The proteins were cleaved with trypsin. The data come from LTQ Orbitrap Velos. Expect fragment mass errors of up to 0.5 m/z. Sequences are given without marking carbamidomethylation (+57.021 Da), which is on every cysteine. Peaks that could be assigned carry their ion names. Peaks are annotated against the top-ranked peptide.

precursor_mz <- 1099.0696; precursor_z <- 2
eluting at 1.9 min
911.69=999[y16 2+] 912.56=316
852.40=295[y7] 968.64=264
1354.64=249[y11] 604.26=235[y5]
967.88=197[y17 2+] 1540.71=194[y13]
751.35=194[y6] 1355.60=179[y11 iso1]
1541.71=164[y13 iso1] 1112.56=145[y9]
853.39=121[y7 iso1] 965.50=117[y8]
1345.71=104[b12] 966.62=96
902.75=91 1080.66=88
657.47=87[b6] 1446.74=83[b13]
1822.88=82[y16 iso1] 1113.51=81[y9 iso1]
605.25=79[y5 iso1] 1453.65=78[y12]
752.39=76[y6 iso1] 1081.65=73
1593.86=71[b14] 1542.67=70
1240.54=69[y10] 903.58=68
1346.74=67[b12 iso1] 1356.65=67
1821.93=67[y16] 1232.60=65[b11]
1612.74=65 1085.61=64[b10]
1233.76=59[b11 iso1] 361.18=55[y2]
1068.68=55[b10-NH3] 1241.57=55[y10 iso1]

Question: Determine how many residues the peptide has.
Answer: 19 residues long.

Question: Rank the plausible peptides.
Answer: YVLPLASVNQFLTFGGEWR
How sure: 0.99
Other possibilities: -

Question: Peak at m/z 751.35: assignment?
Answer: m/z 751.35: y6, the last 6 residues (FGGEWR), charge 1+.